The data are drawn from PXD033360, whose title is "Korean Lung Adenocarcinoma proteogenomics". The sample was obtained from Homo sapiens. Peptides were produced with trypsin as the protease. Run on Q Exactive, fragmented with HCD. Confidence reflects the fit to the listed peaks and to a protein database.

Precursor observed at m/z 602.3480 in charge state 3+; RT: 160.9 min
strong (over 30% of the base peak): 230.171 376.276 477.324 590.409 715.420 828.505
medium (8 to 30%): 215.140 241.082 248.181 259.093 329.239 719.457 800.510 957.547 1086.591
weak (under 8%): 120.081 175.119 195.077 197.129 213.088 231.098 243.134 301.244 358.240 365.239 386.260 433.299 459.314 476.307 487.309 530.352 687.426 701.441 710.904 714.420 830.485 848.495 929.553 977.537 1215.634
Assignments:
376.276: y1+
477.324: y2+
590.409: y3+
719.457: y4+
848.495: y5+
977.537: y6+
329.239: b1+
386.260: b2+
487.309: b3+
715.420: b5+
828.505: b6+
957.547: b7+
1086.591: b8+
1215.634: b9+
701.441: y4-H2O+
830.485: y5-H2O+
301.244: a1+
459.314: a3+
687.426: a5+
800.510: a6+
929.553: a7+
197.129: internal-IT-H2O
215.140: internal-IT
231.098: internal-EE-CO
241.082: internal-EE-H2O
243.134: internal-LE
259.093: internal-EE
230.171: intact tag
Candidate: (tmt)-VGTDLLEEEITK(tmt) (confidence 99%)
Precursor error: -0.8 ppm
Bond coverage: 10 of 11
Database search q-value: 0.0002
Organism: Homo sapiens
Residues the ladder does not order: D4-L5